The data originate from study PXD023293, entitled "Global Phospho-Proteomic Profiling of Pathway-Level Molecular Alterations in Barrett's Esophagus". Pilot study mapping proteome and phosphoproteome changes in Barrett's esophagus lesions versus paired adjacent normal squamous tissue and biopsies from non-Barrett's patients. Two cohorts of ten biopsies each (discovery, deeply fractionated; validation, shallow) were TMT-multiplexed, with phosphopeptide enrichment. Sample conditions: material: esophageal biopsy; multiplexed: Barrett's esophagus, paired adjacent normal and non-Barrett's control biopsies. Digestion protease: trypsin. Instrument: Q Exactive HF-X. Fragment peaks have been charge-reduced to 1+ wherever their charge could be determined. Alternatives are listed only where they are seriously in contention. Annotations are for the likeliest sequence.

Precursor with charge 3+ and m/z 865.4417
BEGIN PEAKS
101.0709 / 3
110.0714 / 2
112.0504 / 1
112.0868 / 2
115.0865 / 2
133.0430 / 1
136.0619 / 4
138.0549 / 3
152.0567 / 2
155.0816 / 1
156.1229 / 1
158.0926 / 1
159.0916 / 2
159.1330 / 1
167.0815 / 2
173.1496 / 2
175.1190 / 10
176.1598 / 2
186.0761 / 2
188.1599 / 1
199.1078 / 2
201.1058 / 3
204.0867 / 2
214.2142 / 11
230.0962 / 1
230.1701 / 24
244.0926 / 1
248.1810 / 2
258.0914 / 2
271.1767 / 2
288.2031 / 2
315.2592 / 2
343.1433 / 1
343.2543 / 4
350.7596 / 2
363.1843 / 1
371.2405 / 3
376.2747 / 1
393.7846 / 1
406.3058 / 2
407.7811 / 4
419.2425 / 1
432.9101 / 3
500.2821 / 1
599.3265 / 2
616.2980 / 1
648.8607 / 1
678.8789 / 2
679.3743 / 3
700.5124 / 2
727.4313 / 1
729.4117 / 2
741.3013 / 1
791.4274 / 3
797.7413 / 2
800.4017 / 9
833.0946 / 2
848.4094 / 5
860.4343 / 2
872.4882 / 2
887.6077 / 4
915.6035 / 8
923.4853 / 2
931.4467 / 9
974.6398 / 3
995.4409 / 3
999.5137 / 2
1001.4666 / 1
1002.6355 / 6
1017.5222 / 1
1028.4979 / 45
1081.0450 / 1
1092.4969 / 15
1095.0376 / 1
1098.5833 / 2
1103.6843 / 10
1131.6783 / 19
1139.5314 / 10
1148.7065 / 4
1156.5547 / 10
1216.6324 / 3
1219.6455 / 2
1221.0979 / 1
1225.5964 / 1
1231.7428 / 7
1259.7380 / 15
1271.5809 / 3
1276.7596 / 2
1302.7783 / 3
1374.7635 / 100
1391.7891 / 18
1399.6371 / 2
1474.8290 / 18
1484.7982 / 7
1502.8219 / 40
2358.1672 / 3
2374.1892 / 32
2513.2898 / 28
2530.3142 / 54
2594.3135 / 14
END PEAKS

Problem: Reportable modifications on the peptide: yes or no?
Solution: Yes, report a TMT 6/10/11-plex tag on the N-terminus, a TMT 6/10/11-plex tag on K2 and oxidation on M11.

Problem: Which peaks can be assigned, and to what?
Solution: [(175.12, "y1 +R"), (288.20, "y2 +I"), (419.24, "y3 +M"), (848.41, "y7"), (995.44, "y8 +M[Oxidation]"), (1092.50, "y9 +P"), (343.25, "b1 +[TMT6plex]-L"), (700.51, "b2 +K[TMT6plex]"), (350.76, "b2^2+"), (407.78, "b3^2+ +N"), (915.60, "b4 +T"), (1002.64, "b5 +S"), (1131.68, "b6 +E"), (1259.74, "b7 +Q"), (1374.76, "b8 +D"), (1502.82, "b9 +Q"), (158.09, "y1-17"), (271.18, "y2-17"), (931.45, "y8-64"), (1028.50, "y9-64"), (1156.55, "y10-64"), (1271.58, "y11-64"), (1399.64, "y12-64"), (678.88, "b8-18^2+"), (679.37, "b8-17^2+"), (1484.80, "b9-18"), (315.26, "a1"), (887.61, "a4"), (974.64, "a5"), (1103.68, "a6"), (1231.74, "a7"), (1474.83, "a9"), (2594.31, "parent"), (101.07, "immonium Q"), (112.09, "immonium R-17"), (159.09, "immonium W"), (230.17, "whole tag")]

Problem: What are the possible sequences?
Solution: [TMT6plex]-LK[TMT6plex]NTSEQDQPM[Oxidation]GGWEMIR
Match probability: 0.99